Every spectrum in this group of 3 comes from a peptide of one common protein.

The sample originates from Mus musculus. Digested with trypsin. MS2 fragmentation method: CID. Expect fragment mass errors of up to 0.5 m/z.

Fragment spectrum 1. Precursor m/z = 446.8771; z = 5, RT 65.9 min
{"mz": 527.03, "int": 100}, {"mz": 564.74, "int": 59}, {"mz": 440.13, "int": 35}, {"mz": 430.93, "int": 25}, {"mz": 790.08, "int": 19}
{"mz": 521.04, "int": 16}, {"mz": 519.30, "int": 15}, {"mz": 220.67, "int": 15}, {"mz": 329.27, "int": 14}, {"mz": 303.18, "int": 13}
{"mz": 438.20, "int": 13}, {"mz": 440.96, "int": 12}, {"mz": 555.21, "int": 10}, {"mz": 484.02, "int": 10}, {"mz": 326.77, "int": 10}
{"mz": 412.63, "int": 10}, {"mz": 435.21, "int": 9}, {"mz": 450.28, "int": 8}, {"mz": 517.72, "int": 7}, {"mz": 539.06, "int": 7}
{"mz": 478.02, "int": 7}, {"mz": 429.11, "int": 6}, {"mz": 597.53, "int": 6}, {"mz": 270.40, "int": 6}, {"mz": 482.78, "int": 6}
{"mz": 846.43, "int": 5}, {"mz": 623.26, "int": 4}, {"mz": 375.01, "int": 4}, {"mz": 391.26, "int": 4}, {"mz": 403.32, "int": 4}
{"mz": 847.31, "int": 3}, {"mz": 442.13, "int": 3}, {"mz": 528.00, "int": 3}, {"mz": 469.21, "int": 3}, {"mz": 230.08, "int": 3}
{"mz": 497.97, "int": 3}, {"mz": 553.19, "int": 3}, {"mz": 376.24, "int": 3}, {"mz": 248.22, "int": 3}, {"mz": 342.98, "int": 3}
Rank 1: [TMT6plex]-RK[TMT6plex]LEHLITELVHQR
Confidence in the match: very high, 99%
Could also be: n/a
What each peak is: 220.67: y3^2, 303.18: y2, 326.77: y5^2 or y8-H2O^3, 391.26: y6^2, 440.13: y3, 440.96: y3 M+1, 484.02: b8^3, 527.03: b9^3, 555.21: y9^2, 564.74: b10^3, 623.26: y10^2, 790.08: b9^2, 846.43: b10^2

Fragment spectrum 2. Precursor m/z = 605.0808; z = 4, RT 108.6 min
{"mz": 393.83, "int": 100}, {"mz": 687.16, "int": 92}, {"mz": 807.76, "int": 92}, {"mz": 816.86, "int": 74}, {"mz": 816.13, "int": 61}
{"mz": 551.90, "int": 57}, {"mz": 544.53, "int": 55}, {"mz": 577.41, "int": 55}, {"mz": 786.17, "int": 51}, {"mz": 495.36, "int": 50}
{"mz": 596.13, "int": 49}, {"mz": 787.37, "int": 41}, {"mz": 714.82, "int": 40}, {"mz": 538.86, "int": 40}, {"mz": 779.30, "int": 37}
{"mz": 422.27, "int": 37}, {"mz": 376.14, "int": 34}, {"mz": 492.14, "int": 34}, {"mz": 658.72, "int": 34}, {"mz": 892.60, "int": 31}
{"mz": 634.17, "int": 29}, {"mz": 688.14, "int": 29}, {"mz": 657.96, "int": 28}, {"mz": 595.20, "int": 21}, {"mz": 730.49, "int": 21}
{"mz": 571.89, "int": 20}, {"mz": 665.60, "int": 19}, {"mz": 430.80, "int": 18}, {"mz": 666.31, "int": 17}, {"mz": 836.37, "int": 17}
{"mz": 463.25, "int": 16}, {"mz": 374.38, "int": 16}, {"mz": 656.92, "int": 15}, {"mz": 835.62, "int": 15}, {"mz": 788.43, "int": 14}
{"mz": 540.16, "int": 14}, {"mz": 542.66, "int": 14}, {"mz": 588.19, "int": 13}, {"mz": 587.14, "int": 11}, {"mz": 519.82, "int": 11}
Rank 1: [TMT6plex]-FYFVGDEDLLEIIGNSK[TMT6plex]
Confidence in the match: very high, 99%
Could also be: n/a
What each peak is: 376.14: y1, 430.80: y6^2, 463.25: y2, 540.16: b2, 542.66: y8-H2O^2, 551.90: y8^2, 634.17: y4, 658.72: b9^2, 665.60: y10^2, 687.16: b3, 688.14: b3 M+1, 714.82: b10^2, 730.49: y11^2, 779.30: b11^2, 786.17: b4, 816.86: y13^2, 835.62: b12^2, 892.60: b13^2

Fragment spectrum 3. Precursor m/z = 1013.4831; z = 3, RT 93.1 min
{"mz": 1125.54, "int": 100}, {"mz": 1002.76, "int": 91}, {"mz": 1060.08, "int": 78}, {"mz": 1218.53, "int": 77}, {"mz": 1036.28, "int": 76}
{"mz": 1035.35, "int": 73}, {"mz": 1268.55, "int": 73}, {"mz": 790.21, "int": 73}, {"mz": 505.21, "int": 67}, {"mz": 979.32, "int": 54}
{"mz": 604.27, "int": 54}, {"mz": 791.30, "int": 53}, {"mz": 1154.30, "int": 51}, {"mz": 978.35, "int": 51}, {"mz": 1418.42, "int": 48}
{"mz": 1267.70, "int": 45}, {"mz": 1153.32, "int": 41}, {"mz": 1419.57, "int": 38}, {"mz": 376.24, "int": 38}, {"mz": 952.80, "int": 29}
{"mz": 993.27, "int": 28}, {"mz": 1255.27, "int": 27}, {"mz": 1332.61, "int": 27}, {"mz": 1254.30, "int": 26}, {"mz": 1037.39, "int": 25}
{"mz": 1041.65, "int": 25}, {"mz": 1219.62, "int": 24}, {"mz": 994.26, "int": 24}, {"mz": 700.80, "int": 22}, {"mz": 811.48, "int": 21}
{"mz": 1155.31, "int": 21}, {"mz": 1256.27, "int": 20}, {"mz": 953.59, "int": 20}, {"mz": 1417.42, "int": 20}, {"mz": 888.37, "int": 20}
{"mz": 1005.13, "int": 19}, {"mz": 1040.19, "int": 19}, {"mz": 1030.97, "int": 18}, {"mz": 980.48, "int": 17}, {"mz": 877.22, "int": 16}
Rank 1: [TMT6plex]-VC[Carbamidomethyl]QEMYLTYGDGEEVGGMWVEK[TMT6plex]
Confidence in the match: very high, 99%
Could also be: n/a
What each peak is: 376.24: y1, 505.21: y2, 604.27: y3, 790.21: y4, 811.48: y13^2, 877.22: b5, 888.37: b13^2, 952.80: b14^2, 978.35: y6, 993.27: b15-H2O^2, 1002.76: b15^2, 1030.97: b16^2, 1035.35: y7, 1040.19: b6, 1153.32: b7, 1218.53: b19^2, 1254.30: b8, 1267.70: b20^2, 1417.42: b9

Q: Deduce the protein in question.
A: Cytoplasmic dynein 1 heavy chain 1 (Dync1h1, Q9JHU4).